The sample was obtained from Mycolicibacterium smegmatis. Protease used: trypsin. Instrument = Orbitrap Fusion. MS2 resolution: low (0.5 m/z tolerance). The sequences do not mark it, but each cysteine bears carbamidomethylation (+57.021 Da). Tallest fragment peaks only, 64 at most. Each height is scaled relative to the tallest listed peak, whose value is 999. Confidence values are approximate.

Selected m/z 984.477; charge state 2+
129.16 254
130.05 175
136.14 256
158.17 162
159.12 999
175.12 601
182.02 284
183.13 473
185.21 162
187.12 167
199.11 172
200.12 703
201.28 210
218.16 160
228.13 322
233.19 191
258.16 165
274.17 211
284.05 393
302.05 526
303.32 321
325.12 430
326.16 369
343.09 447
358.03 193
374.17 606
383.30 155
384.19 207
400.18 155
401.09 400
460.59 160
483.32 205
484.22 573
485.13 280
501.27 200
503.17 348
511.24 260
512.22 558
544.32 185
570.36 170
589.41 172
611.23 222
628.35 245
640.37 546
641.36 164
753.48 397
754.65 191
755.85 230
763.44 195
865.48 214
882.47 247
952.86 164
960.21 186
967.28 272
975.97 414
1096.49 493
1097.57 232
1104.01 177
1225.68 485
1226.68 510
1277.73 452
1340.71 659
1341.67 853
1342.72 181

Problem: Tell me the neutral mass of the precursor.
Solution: Applying (m/z − 1.00728) × 2 yields 1966.939 Da.

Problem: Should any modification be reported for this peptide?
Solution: None.

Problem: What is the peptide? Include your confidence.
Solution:
1. QVDWVDEITELHEAGAR (prob. 99%)

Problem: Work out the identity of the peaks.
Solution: 175.12 (y1), 303.32 (y3), 374.17 (y4), 503.17 (y5), 640.37 (y6), 753.48 (y7), 882.47 (y8), 1096.49 (y10), 1225.68 (y11), 1340.71 (y12), 228.13 (b2), 343.09 (b3), 628.35 (b5), 158.17 (y1-NH3), 865.48 (y8-NH3), 325.12 (b3-H2O), 511.24 (b4-H2O), 512.22 (b4-NH3), 611.23 (b5-NH3), 200.12 (a2), 501.27 (a4), 159.12 (W immonium), 641.36 (y6 M+1), 754.65 (y7 M+1), 1097.57 (y10 M+1)

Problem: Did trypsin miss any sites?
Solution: None were missed.

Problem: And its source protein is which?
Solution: Fatty acid synthase (MSMEI_4637, I7GCU8), residues 333 to 349.

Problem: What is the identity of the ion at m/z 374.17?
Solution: The m/z 374.17 peak is y4, meaning the last 4 residues (AGAR), charge 1+.

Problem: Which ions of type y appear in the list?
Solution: y1, y3, y4, y5, y6, y7, y8, y10, y11 and y12.